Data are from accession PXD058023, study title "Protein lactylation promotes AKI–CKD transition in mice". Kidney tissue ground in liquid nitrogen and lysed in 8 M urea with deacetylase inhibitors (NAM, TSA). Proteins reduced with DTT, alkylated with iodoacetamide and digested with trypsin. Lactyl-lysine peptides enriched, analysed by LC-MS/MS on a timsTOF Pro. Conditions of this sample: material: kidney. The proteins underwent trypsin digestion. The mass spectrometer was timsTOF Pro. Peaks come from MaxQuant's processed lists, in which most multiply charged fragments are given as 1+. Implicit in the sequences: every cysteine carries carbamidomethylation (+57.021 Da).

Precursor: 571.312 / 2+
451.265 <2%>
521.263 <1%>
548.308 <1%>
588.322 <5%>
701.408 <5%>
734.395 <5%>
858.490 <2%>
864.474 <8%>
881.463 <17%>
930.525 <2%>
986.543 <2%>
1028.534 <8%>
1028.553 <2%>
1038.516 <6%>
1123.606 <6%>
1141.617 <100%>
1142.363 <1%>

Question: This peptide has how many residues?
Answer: Peptide length = 9 residues.

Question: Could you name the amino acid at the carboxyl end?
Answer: H (histidine).

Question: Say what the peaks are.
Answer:
y6	734.395
y7	881.463
y8	1028.534
b6	858.490
b8	986.543
parent	1141.617

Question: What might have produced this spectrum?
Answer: LFFK(+86.04)HVAGH
Probability correct: 0.90

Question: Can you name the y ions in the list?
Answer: y6, y7 and y8.

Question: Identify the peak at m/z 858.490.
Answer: Identity of m/z 858.490: b6 - the first 6 residues (LFFKHV), charge 1+.

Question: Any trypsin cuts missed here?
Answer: Count: 0.